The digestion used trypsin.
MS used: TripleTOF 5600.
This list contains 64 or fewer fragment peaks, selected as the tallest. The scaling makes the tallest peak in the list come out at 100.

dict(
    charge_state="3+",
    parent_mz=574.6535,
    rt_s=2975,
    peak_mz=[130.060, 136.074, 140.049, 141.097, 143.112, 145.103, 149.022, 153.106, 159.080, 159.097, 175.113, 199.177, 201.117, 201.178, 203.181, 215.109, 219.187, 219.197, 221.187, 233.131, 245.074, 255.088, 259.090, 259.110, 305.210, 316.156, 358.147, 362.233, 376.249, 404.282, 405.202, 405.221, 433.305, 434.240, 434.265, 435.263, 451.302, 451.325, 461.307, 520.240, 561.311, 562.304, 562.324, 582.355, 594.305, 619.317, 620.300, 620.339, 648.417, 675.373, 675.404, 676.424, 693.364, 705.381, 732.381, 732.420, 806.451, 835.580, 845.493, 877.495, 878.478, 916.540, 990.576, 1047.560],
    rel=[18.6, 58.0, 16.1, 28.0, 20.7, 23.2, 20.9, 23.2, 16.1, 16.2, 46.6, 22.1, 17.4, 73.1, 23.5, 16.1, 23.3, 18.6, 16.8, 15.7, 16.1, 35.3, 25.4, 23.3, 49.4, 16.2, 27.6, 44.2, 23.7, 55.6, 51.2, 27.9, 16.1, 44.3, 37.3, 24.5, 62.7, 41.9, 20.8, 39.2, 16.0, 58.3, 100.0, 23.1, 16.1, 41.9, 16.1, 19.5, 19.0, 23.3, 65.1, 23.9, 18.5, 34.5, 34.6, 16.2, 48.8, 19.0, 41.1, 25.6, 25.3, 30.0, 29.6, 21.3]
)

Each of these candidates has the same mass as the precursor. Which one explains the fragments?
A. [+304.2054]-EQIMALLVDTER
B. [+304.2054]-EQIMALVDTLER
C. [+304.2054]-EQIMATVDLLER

Option A. Series b and y, matched ions: 9 for A, 6 for B and 4 for C.

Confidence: 99%
Peak annotations: y3 = 405.20, b1 = 434.27, y4 = 520.24, b2 = 562.30, y5 = 619.32, b3 = 675.40, y6 = 732.38, b4 = 806.45, y7 = 845.49, b5 = 877.50, b6 = 990.58, y9 = 1047.56